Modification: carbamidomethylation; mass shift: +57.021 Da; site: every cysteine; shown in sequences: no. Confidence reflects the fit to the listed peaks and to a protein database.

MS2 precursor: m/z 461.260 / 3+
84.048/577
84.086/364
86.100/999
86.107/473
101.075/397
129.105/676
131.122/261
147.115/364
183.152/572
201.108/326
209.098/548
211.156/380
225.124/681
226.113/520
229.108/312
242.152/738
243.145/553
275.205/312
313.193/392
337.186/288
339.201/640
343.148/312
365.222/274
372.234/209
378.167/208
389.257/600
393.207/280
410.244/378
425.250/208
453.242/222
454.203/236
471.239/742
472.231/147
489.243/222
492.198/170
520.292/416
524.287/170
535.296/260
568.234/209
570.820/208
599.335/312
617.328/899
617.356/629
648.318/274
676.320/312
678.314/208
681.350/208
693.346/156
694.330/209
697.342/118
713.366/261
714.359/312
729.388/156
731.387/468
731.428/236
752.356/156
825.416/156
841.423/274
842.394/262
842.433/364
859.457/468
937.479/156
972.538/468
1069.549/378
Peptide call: IQAPLQNPMNKK
Estimated probability: 0.99
PTMs: none
Molecular formula: C60H104N18O17S
Matched intensity: 42%
Bond coverage: 10 of 11
Measured neutral mass: 1380.758 Da
Order taken from the database: I1-Q2
Assigned peaks: Imm-L/I at 86.100, y1 at 147.115, b2-NH3 at 225.124, b2 at 242.152, y2 at 275.205, b3 at 313.193, int. NPM at 343.148, y3-NH3 at 372.234, y3 at 389.257, b4-NH3 at 393.207, b4 at 410.244, int. PMNK at 471.239, y4 at 520.292, y9²⁺ at 535.296, y10²⁺ at 570.820, y5 at 617.356, int. PLQNPM at 681.350, y6-NH3 at 714.359, y6 at 731.387, y7-NH3 at 842.433, y7 at 859.457, y8 at 972.538

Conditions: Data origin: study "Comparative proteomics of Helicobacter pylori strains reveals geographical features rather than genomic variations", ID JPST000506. Recorded for this sample: organism: Helicobacter pylori. Enzyme used for proteolysis: trypsin.